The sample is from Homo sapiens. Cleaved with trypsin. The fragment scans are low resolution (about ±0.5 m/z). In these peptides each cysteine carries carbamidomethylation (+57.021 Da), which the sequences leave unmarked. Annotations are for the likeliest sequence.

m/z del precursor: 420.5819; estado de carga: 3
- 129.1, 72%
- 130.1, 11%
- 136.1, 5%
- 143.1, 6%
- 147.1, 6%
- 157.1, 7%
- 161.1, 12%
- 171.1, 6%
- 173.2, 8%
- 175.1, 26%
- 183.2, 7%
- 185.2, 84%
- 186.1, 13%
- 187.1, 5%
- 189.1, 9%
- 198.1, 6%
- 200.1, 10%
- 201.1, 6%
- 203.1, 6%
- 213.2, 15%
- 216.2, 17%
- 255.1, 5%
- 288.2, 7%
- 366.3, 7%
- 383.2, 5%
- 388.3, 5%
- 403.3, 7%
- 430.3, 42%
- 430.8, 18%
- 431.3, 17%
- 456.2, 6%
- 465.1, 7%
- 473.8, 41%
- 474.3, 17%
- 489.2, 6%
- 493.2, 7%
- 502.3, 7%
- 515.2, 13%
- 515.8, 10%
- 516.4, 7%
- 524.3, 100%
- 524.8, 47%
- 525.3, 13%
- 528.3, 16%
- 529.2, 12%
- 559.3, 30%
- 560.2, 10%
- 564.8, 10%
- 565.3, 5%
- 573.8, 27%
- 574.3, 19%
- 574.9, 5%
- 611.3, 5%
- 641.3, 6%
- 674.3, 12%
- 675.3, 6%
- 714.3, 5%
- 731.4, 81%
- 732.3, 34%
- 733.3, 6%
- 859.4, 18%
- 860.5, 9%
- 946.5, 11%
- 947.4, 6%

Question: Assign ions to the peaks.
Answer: 175.1 y(1), 288.2 y(2), 216.2 y(3)(2+), 559.3 y(4), 674.3 y(5), 731.4 y(6), 366.3 y(6)(2+), 859.4 y(7), 430.3 y(7)(2+), 946.5 y(8), 473.8 y(8)(2+), 524.3 y(9)(2+), 573.8 y(10)(2+), 213.2 b(2), 157.1 y(1)-H2O, 714.3 y(6)-NH3, 515.2 y(9)-H2O(2+), 564.8 y(10)-H2O(2+), 383.2 b(4)-H2O, 185.2 a(2), 560.2 y(4) M+1, 675.3 y(5) M+1, 732.3 y(6) M+1, 860.5 y(7) M+1, 947.4 y(8) M+1

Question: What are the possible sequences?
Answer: LVTSKGDKE[Methyl]LR - fairly confident

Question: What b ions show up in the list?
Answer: b2.